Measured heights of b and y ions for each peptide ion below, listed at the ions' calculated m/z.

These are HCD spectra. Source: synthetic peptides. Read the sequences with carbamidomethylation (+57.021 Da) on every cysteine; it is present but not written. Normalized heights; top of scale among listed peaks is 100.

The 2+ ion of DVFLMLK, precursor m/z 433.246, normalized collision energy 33
147.113 53 y1
215.103 33 b2
260.197 72 y2
362.171 11 b3
391.237 69 y3
504.321 42 y4
651.390 100 y5

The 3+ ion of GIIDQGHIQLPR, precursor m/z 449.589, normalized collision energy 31
171.113 100 b2
175.119 73 y1
272.172 19 y2
284.197 1 b3
382.232 7 y6²⁺
385.256 15 y3
399.224 3 b4
410.743 8 y7²⁺
474.772 21 y8²⁺
513.314 32 y4
532.286 48 y9²⁺
584.304 2 b6
588.828 60 y10²⁺
626.398 29 y5
645.370 2 y11²⁺
721.363 3 b7
763.457 5 y6
820.479 13 y7
948.537 3 y8

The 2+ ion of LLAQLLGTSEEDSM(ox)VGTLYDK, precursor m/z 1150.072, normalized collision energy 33
147.113 14 y1
227.175 94 b2
262.140 25 y2
298.213 39 b3
425.203 43 y3
426.271 100 b4
538.287 26 y4
539.355 52 b5
639.335 15 y5
652.439 8 b6
696.356 69 y6
709.461 6 b7
795.425 33 y7
942.460 6 y8
1029.492 15 y9
1144.519 7 y10
1273.562 10 y11
1489.636 24 y13
1590.684 6 y14
1647.705 42 y15
1760.789 18 y16

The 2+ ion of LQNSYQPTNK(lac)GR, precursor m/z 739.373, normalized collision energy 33
175.119 2 y1
232.140 5 y2
242.150 25 b2
356.193 6 b3
372.704 1 y6²⁺
432.257 4 y3
436.733 1 y7²⁺
443.225 4 b4
546.299 4 y4
606.288 3 b5
647.347 3 y5
734.347 1 b6
744.400 100 y6
872.458 30 y7
1035.522 24 y8
1046.490 1 b9
1122.554 20 y9
1236.597 49 y10
1246.606 1 b10
1364.655 1 y11

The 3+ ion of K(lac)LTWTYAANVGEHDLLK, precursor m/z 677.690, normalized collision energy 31
147.113 90 y1
187.144 38 y3²⁺
260.197 22 y2
313.187 8 y5²⁺
314.207 88 b2
351.695 4 b5²⁺
373.281 14 y3
406.219 20 y7²⁺
415.255 88 b3
455.753 12 y8²⁺
468.745 8 b7²⁺
512.775 8 y9²⁺
548.293 38 y10²⁺
561.285 7 b9²⁺
583.812 11 y11²⁺
601.334 2 b4
625.367 31 y5
702.382 25 b5
715.867 13 y13²⁺
754.409 6 y6
808.907 16 y14²⁺
811.431 100 y7
829.894 5 b14²⁺
859.431 34 y15²⁺
865.445 14 b6
886.436 7 b15²⁺
910.499 36 y8
915.973 7 y16²⁺
936.483 3 b7
1007.520 9 b8
1024.542 45 y9
1095.579 61 y10
1121.563 4 b9
1166.616 31 y11
1329.680 17 y12
1430.727 25 y13

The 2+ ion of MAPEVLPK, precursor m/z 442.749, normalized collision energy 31
147.113 9 y1
203.085 23 b2
244.166 29 y2
341.710 100 y6²⁺
357.250 7 y3
377.229 3 y7²⁺
456.318 12 y4
528.249 1 b5
585.361 15 y5
682.413 56 y6
753.451 9 y7

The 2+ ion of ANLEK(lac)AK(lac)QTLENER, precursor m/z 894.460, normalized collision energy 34
175.119 22 y1
186.087 52 b2
299.171 21 b3
304.162 10 y2
418.204 21 y3
428.214 11 b4
545.280 1 y8²⁺
547.247 24 y4
628.330 9 b5
660.331 21 y5
680.857 3 y10²⁺
699.367 6 b6
761.379 42 y6
889.437 53 y7
899.483 2 b7
1089.553 69 y8
1160.591 100 y9
1360.707 58 y10
1489.749 26 y11
1602.833 4 y12

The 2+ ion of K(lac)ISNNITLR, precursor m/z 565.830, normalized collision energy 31
175.119 25 y1
258.145 1 b4²⁺
288.203 2 y2
314.207 14 b2
315.166 2 b5²⁺
389.251 7 y3
422.232 1 b7²⁺
502.335 5 y4
515.282 2 b4
616.378 4 y5
629.325 2 b5
730.421 10 y6
817.453 100 y7
843.457 1 b7
930.537 13 y8